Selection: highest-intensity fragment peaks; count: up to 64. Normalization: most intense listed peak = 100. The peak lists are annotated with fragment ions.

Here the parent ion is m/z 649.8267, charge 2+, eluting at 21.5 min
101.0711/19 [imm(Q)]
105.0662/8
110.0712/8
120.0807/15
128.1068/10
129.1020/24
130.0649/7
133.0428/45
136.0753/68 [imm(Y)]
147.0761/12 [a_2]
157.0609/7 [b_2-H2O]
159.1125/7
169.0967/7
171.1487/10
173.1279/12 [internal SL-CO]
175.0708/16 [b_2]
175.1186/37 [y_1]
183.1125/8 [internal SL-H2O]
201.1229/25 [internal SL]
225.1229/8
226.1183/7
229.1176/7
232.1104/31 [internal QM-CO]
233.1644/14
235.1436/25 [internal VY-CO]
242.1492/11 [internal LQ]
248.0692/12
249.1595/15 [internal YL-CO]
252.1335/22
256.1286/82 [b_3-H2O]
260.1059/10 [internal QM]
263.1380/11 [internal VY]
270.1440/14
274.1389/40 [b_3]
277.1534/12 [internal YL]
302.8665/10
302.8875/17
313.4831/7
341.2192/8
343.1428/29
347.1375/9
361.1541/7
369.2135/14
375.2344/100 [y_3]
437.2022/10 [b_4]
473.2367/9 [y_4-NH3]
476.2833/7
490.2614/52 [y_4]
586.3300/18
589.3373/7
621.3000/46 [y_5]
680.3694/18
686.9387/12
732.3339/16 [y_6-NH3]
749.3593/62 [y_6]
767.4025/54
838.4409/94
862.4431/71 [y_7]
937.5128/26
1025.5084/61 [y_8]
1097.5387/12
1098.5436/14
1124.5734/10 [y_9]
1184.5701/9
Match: SSVYLQMN(deam)SLR (confidence 99%)
Elemental formula: C55H91N15O19S | Calculated mass: 1297.6336 Da | Mass error: +4.0 ppm | Explained intensity: 59% | Bonds covered: 8 of 10 | Measured neutral mass: 1297.639 Da | Residues whose order the peaks leave open: S9-L10

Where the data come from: Species of origin: Mus musculus. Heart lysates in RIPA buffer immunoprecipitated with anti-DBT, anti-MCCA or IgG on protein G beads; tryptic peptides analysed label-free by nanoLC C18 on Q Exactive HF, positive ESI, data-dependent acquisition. Conditions of this sample: treatment: IgG control pull-down. Proteins were subjected to digestion with trypsin. Fragment ions were generated by HCD.